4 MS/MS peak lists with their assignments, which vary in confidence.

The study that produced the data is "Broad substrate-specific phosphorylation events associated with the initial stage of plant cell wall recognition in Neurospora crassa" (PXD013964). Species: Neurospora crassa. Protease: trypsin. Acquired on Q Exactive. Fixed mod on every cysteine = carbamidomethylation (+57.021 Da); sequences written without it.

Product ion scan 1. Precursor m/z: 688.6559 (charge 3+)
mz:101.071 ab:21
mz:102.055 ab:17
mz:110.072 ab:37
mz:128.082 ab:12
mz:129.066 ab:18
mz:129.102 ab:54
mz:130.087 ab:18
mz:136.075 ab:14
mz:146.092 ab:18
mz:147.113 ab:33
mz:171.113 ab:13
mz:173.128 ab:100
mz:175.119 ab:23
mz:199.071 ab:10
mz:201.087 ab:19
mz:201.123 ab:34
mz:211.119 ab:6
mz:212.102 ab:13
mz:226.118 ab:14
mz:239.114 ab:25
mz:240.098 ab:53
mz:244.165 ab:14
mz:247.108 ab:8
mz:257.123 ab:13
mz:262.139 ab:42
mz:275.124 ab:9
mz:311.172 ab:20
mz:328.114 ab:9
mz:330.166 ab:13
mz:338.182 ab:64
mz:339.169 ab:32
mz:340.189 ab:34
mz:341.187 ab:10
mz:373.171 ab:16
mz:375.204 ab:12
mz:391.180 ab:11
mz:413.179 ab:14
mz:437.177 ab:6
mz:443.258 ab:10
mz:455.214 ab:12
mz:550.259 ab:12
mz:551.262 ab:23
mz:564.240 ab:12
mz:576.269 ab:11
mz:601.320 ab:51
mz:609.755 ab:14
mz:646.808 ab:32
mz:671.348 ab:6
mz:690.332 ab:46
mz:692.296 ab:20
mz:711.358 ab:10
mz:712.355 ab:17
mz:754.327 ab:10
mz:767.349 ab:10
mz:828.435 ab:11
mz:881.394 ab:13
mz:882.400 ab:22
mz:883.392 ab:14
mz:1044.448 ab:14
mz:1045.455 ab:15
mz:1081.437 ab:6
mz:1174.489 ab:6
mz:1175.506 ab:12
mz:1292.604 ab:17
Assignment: QQVAESEPDDHVQPLEDK, probability 0.90
Matched intensity: 54%
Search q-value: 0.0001
Observed mass: 2062.946 Da
Stretches of unproven order: V3-E7, P8-H11, V12-Q13, P14-L15
Peak identities:
mz:101.071 ab:21 "a1"
mz:102.055 ab:17 "E immonium"
mz:110.072 ab:37 "H immonium"
mz:128.082 ab:12 "?"
mz:129.066 ab:18 "?"
mz:129.102 ab:54 "y1-H2O"
mz:130.087 ab:18 "y1-NH3"
mz:136.075 ab:14 "?"
mz:146.092 ab:18 "?"
mz:147.113 ab:33 "y1"
mz:171.113 ab:13 "internal VA"
mz:173.128 ab:100 "?"
mz:175.119 ab:23 "?"
mz:199.071 ab:10 "?"
mz:201.087 ab:19 "internal AE"
mz:201.123 ab:34 "?"
mz:211.119 ab:6 "?"
mz:212.102 ab:13 "?"
mz:226.118 ab:14 "internal QP"
mz:239.114 ab:25 "b2-H2O"
mz:240.098 ab:53 "b2-NH3"
mz:244.165 ab:14 "?"
mz:247.108 ab:8 "?"
mz:257.123 ab:13 "b2"
mz:262.139 ab:42 "y2"
mz:275.124 ab:9 "?"
mz:311.172 ab:20 "?"
mz:328.114 ab:9 "internal PDD"
mz:330.166 ab:13 "?"
mz:338.182 ab:64 "b3-H2O"
mz:339.169 ab:32 "b3-NH3"
mz:340.189 ab:34 "?"
mz:341.187 ab:10 "?"
mz:373.171 ab:16 "y3-H2O"
mz:375.204 ab:12 "?"
mz:391.180 ab:11 "y3"
mz:413.179 ab:14 "?"
mz:437.177 ab:6 "?"
mz:443.258 ab:10 "?"
mz:455.214 ab:12 "internal PLED"
mz:550.259 ab:12 "?"
mz:551.262 ab:23 "?"
mz:564.240 ab:12 "internal PDDHV"
mz:576.269 ab:11 "?"
mz:601.320 ab:51 "y5"
mz:609.755 ab:14 "b11-H2O^2"
mz:646.808 ab:32 "y11^2"
mz:671.348 ab:6 "?"
mz:690.332 ab:46 "?"
mz:692.296 ab:20 "internal PDDHVQ"
mz:711.358 ab:10 "y6-H2O"
mz:712.355 ab:17 "y6-NH3"
mz:754.327 ab:10 "b7-H2O"
mz:767.349 ab:10 "?"
mz:828.435 ab:11 "y7"
mz:881.394 ab:13 "?"
mz:882.400 ab:22 "?"
mz:883.392 ab:14 "?"
mz:1044.448 ab:14 "?"
mz:1045.455 ab:15 "?"
mz:1081.437 ab:6 "b10-H2O"
mz:1174.489 ab:6 "?"
mz:1175.506 ab:12 "?"
mz:1292.604 ab:17 "y11"

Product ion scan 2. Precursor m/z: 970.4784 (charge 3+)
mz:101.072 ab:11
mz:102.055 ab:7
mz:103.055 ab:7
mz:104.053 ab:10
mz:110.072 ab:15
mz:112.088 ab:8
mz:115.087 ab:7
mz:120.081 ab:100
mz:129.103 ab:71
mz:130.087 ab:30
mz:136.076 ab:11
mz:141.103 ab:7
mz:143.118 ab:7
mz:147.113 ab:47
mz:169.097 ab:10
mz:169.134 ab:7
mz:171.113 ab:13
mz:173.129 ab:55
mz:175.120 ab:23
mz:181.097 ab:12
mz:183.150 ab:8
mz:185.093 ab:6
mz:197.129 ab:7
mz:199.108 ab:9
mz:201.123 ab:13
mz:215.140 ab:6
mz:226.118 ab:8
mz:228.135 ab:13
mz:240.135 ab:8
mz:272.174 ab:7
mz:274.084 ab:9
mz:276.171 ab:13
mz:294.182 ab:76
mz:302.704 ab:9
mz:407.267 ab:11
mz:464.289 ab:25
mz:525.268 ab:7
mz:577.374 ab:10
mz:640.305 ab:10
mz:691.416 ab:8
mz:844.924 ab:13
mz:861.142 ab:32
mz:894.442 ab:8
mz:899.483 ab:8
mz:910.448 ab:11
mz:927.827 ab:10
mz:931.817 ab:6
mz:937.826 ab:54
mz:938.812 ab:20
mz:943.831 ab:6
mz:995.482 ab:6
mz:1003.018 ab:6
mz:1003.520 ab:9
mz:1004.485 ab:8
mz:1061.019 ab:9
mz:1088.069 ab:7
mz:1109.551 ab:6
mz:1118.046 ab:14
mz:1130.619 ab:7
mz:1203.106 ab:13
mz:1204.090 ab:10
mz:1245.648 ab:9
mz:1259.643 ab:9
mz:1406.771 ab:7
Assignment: DDGPVRPS[+79.9663]SRGPTTPSVMSTLNLGLFK, probability 0.45; or DDGPVRPSS[+79.9663]RGPTTPSVMSTLNLGLFK, probability 0.40
Observed mass: 2908.413 Da
Peak identities (best match):
mz:101.072 ab:11 "?"
mz:102.055 ab:7 "?"
mz:103.055 ab:7 "?"
mz:104.053 ab:10 "M immonium"
mz:110.072 ab:15 "?"
mz:112.088 ab:8 "R-NH3 immonium"
mz:115.087 ab:7 "?"
mz:120.081 ab:100 "F immonium"
mz:129.103 ab:71 "y1-H2O"
mz:130.087 ab:30 "y1-NH3"
mz:136.076 ab:11 "?"
mz:141.103 ab:7 "?"
mz:143.118 ab:7 "internal LG-CO"
mz:147.113 ab:47 "y1"
mz:169.097 ab:10 "?"
mz:169.134 ab:7 "internal PV-CO"
mz:171.113 ab:13 "internal LG"
mz:173.129 ab:55 "?"
mz:175.120 ab:23 "?"
mz:181.097 ab:12 "internal PT-H2O"
mz:183.150 ab:8 "?"
mz:185.093 ab:6 "internal PS"
mz:197.129 ab:7 "internal PV"
mz:199.108 ab:9 "internal PT"
mz:201.123 ab:13 "?"
mz:215.140 ab:6 "internal TL"
mz:226.118 ab:8 "?"
mz:228.135 ab:13 "internal LN"
mz:240.135 ab:8 "?"
mz:272.174 ab:7 "?"
mz:274.084 ab:9 "?"
mz:276.171 ab:13 "y2-H2O"
mz:294.182 ab:76 "y2"
mz:302.704 ab:9 "?"
mz:407.267 ab:11 "y3"
mz:464.289 ab:25 "y4"
mz:525.268 ab:7 "b10-H3PO4^2"
mz:577.374 ab:10 "y5"
mz:640.305 ab:10 "b6"
mz:691.416 ab:8 "y6"
mz:844.924 ab:13 "b17-H3PO4^2"
mz:861.142 ab:32 "?"
mz:894.442 ab:8 "?"
mz:899.483 ab:8 "?"
mz:910.448 ab:11 "b18-H3PO4^2"
mz:927.827 ab:10 "?"
mz:931.817 ab:6 "?"
mz:937.826 ab:54 "precursor-H3PO4^3"
mz:938.812 ab:20 "?"
mz:943.831 ab:6 "?"
mz:995.482 ab:6 "?"
mz:1003.018 ab:6 "?"
mz:1003.520 ab:9 "?"
mz:1004.485 ab:8 "b20-H3PO4^2"
mz:1061.019 ab:9 "b21-H3PO4^2"
mz:1088.069 ab:7 "?"
mz:1109.551 ab:6 "?"
mz:1118.046 ab:14 "b22-H3PO4^2"
mz:1130.619 ab:7 "?"
mz:1203.106 ab:13 "b24-H3PO4^2"
mz:1204.090 ab:10 "?"
mz:1245.648 ab:9 "?"
mz:1259.643 ab:9 "b25-H3PO4^2"
mz:1406.771 ab:7 "y13"

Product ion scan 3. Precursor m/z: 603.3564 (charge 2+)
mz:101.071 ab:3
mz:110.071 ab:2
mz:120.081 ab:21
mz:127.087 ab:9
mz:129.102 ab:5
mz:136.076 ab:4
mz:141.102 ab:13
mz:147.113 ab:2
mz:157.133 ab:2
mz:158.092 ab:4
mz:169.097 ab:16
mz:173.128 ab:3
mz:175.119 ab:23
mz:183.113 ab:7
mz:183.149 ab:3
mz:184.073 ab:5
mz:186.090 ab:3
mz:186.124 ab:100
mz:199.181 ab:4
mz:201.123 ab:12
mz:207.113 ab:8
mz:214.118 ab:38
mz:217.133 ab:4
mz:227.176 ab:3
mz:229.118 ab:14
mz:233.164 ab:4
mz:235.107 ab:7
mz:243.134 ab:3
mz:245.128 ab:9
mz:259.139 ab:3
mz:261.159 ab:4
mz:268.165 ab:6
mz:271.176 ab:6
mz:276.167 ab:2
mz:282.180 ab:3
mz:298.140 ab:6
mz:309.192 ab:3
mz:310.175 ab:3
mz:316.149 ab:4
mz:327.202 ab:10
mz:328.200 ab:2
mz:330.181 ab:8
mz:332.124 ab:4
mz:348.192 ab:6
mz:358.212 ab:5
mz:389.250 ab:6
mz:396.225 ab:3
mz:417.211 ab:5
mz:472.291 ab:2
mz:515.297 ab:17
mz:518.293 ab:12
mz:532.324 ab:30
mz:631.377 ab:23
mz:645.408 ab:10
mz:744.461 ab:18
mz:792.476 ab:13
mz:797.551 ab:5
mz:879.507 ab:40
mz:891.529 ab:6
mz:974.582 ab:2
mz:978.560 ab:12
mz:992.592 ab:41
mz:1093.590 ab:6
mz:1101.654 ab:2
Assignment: NVLSFIPFLR, probability 0.99
Matched intensity: 67%
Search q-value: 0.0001
Observed mass: 1204.698 Da
Stretches of unproven order: N1-V2, P7-L9
Peak identities:
mz:101.071 ab:3 "?"
mz:110.071 ab:2 "?"
mz:120.081 ab:21 "F immonium"
mz:127.087 ab:9 "?"
mz:129.102 ab:5 "?"
mz:136.076 ab:4 "?"
mz:141.102 ab:13 "?"
mz:147.113 ab:2 "?"
mz:157.133 ab:2 "?"
mz:158.092 ab:4 "y1-NH3"
mz:169.097 ab:16 "?"
mz:173.128 ab:3 "internal LS-CO"
mz:175.119 ab:23 "y1"
mz:183.113 ab:7 "internal LS-H2O"
mz:183.149 ab:3 "?"
mz:184.073 ab:5 "?"
mz:186.090 ab:3 "?"
mz:186.124 ab:100 "a2"
mz:199.181 ab:4 "?"
mz:201.123 ab:12 "internal LS"
mz:207.113 ab:8 "internal SF-CO"
mz:214.118 ab:38 "b2"
mz:217.133 ab:4 "internal PF-CO"
mz:227.176 ab:3 "?"
mz:229.118 ab:14 "?"
mz:233.164 ab:4 "internal FI-CO"
mz:235.107 ab:7 "internal SF"
mz:243.134 ab:3 "?"
mz:245.128 ab:9 "internal PF"
mz:259.139 ab:3 "?"
mz:261.159 ab:4 "internal FI"
mz:268.165 ab:6 "?"
mz:271.176 ab:6 "y2-NH3"
mz:276.167 ab:2 "?"
mz:282.180 ab:3 "?"
mz:298.140 ab:6 "?"
mz:309.192 ab:3 "b3-H2O"
mz:310.175 ab:3 "b3-NH3"
mz:316.149 ab:4 "?"
mz:327.202 ab:10 "b3"
mz:328.200 ab:2 "?"
mz:330.181 ab:8 "internal LSF-H2O"
mz:332.124 ab:4 "?"
mz:348.192 ab:6 "internal LSF"
mz:358.212 ab:5 "internal FIP"
mz:389.250 ab:6 "?"
mz:396.225 ab:3 "b4-H2O"
mz:417.211 ab:5 "?"
mz:472.291 ab:2 "?"
mz:515.297 ab:17 "y4-NH3"
mz:518.293 ab:12 "?"
mz:532.324 ab:30 "y4"
mz:631.377 ab:23 "?"
mz:645.408 ab:10 "y5"
mz:744.461 ab:18 "?"
mz:792.476 ab:13 "y6"
mz:797.551 ab:5 "?"
mz:879.507 ab:40 "y7"
mz:891.529 ab:6 "?"
mz:974.582 ab:2 "y8-H2O"
mz:978.560 ab:12 "?"
mz:992.592 ab:41 "y8"
mz:1093.590 ab:6 "?"
mz:1101.654 ab:2 "?"

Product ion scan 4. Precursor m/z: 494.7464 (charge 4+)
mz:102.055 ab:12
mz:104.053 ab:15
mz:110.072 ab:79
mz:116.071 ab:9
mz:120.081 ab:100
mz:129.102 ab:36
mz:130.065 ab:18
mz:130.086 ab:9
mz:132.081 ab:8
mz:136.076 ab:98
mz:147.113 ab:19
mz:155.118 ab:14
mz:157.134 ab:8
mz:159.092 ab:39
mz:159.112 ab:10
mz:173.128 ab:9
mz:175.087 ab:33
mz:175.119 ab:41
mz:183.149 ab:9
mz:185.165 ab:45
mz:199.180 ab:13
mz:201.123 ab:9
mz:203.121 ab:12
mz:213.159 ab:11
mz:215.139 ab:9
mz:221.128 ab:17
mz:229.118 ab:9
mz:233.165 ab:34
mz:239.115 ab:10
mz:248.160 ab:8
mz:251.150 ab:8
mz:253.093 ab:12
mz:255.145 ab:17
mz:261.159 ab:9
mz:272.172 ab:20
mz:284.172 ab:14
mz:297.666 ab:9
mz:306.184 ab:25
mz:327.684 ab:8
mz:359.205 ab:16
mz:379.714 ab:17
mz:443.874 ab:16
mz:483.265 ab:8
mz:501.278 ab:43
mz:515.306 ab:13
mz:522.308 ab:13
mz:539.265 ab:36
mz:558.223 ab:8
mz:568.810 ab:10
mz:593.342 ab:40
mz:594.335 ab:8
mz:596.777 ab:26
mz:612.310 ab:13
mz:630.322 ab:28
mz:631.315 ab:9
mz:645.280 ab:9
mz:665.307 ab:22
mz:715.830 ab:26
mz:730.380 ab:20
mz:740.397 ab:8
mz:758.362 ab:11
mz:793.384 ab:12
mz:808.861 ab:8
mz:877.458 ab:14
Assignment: VLFWTHDFYHDRPSR, probability 0.99
Matched intensity: 49%
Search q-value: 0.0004
Observed mass: 1974.956 Da
Stretches of unproven order: V1-L2, F3-W4, F8-D11, P13-S14
Peak identities:
mz:102.055 ab:12 "?"
mz:104.053 ab:15 "?"
mz:110.072 ab:79 "H immonium"
mz:116.071 ab:9 "?"
mz:120.081 ab:100 "F immonium"
mz:129.102 ab:36 "?"
mz:130.065 ab:18 "?"
mz:130.086 ab:9 "?"
mz:132.081 ab:8 "?"
mz:136.076 ab:98 "Y immonium"
mz:147.113 ab:19 "?"
mz:155.118 ab:14 "?"
mz:157.134 ab:8 "?"
mz:159.092 ab:39 "W immonium"
mz:159.112 ab:10 "?"
mz:173.128 ab:9 "?"
mz:175.087 ab:33 "?"
mz:175.119 ab:41 "y1"
mz:183.149 ab:9 "?"
mz:185.165 ab:45 "a2"
mz:199.180 ab:13 "?"
mz:201.123 ab:9 "?"
mz:203.121 ab:12 "?"
mz:213.159 ab:11 "b2"
mz:215.139 ab:9 "?"
mz:221.128 ab:17 "?"
mz:229.118 ab:9 "?"
mz:233.165 ab:34 "internal LF-CO"
mz:239.115 ab:10 "internal TH"
mz:248.160 ab:8 "?"
mz:251.150 ab:8 "?"
mz:253.093 ab:12 "internal HD"
mz:255.145 ab:17 "?"
mz:261.159 ab:9 "internal LF"
mz:272.172 ab:20 "?"
mz:284.172 ab:14 "?"
mz:297.666 ab:9 "?"
mz:306.184 ab:25 "?"
mz:327.684 ab:8 "?"
mz:359.205 ab:16 "y3"
mz:379.714 ab:17 "?"
mz:443.874 ab:16 "y10^3"
mz:483.265 ab:8 "?"
mz:501.278 ab:43 "?"
mz:515.306 ab:13 "y4"
mz:522.308 ab:13 "?"
mz:539.265 ab:36 "y8^2"
mz:558.223 ab:8 "?"
mz:568.810 ab:10 "?"
mz:593.342 ab:40 "?"
mz:594.335 ab:8 "?"
mz:596.777 ab:26 "y9^2"
mz:612.310 ab:13 "?"
mz:630.322 ab:28 "?"
mz:631.315 ab:9 "?"
mz:645.280 ab:9 "?"
mz:665.307 ab:22 "y10^2"
mz:715.830 ab:26 "y11^2"
mz:730.380 ab:20 "?"
mz:740.397 ab:8 "?"
mz:758.362 ab:11 "?"
mz:793.384 ab:12 "?"
mz:808.861 ab:8 "?"
mz:877.458 ab:14 "?"